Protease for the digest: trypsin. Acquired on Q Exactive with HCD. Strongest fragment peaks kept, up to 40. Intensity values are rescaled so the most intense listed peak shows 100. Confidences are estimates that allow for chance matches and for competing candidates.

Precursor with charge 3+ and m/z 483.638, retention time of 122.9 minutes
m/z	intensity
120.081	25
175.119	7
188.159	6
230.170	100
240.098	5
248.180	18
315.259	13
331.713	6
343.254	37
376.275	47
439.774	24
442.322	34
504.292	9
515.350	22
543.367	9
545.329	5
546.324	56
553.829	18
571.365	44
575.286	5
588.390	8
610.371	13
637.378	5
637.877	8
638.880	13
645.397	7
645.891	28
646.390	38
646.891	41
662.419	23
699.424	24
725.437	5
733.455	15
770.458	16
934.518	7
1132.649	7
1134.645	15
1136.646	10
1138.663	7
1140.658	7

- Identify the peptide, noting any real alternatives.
  (tmt)-LVEQAFRK(tmt)
ID confidence: almost certain
Other possibilities: none

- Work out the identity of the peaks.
  - 120.081: F immonium
- 230.170: tag ion
- 315.259: a1+
- 331.713: y3-NH3++
- 343.254: b1+
- 376.275: y1+
- 439.774: y5++
- 442.322: b2+
- 504.292: y6++
- 515.350: y2-NH3+
- 543.367: a3+
- 553.829: y7++
- 571.365: b3+
- 662.419: y3-NH3+
- 699.424: b4+
- 733.455: y4-NH3+
- 770.458: b5+

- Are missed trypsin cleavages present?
  1 found, after R7.

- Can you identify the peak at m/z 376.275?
  m/z 376.275 is labelled y1+, which refers to the last residue (K), charge 1+.

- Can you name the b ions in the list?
  b1, b2, b3, b4 and b5.